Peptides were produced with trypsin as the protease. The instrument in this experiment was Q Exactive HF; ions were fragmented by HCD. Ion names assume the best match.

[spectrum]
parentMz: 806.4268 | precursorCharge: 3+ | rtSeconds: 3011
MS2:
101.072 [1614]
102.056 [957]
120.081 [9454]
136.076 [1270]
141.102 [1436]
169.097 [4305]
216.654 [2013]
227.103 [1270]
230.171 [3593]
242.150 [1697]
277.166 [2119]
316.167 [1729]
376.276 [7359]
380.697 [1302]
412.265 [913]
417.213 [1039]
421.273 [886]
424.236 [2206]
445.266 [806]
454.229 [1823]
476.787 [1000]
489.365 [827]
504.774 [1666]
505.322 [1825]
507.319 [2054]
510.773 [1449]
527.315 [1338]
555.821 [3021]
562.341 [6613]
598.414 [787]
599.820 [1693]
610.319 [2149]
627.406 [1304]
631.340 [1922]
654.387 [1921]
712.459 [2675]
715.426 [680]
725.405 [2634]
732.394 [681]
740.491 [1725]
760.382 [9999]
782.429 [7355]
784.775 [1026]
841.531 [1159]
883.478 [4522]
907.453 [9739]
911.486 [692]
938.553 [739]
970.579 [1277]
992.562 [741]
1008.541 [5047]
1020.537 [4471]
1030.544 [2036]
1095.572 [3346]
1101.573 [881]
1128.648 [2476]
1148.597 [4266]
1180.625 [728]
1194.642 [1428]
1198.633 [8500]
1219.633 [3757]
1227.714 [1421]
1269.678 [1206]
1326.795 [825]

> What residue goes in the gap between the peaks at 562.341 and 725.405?
The residue matching the gap of 163.064 is tyrosine (Y), residue mass 163.063.

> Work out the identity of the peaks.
{"b5": 760.382, "b6": 907.453, "immonium F": 120.081, "y9": 1198.633, "y1": 376.276, "y5": 782.429, "y3": 562.341, "y6": 883.478, "b7": 1020.537, "int(AP)": 169.097, "b8": 1148.597, "b9": 1219.633, "intact tag": 230.171, "y4": 725.405, "y7": 1030.544, "b4": 631.340, "y2": 505.322, "int(PAF)": 316.167, "int(LQ)": 242.150, "y9^2": 599.820, "immonium Q": 101.072, "int(AP-CO)": 141.102, "immonium Y": 136.076, "y10": 1269.678, "int(PAFT)": 417.213, "immonium E": 102.056, "y8": 1101.573, "b3": 445.266, "y9-H2O": 1180.625, "a5": 732.394}

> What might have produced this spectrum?
* (+229.16)-GGTWEFLQAPAFTGYGEK(+229.16) (99%)

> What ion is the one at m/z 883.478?
The signal at m/z 883.478 corresponds to y6, namely the last 6 residues (TGYGEK), charge 1+.